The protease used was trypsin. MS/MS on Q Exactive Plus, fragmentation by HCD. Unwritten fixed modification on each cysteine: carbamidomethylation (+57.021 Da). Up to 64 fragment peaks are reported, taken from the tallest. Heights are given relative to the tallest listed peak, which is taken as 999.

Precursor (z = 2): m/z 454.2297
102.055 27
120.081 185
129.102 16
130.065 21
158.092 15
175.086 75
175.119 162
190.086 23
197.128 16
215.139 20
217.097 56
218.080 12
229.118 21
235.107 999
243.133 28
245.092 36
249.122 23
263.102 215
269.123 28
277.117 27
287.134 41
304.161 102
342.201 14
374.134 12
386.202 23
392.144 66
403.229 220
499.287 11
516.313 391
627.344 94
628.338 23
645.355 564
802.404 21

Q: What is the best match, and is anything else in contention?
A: DFELVER (high, 99%)

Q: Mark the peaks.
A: 175.119 is y1, 304.161 is y2, 403.229 is y3, 516.313 is y4, 645.355 is y5, 263.102 is b2, 392.144 is b3, 158.092 is y1-NH3, 287.134 is y2-NH3, 386.202 is y3-NH3, 499.287 is y4-NH3, 627.344 is y5-H2O, 245.092 is b2-H2O, 374.134 is b3-H2O, 235.107 is a2, 215.139 is EL-CO internal, 229.118 is VE internal, 243.133 is EL internal, 249.122 is FE-CO internal, 277.117 is FE internal, 342.201 is ELV internal, 102.055 is imm. E, 120.081 is imm. F

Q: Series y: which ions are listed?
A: y1, y2, y3, y4 and y5.

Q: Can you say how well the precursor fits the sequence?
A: Expected m/z 454.2296; deviation +0.2 ppm.

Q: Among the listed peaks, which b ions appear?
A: b2 and b3.

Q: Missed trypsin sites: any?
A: Missed sites: 0.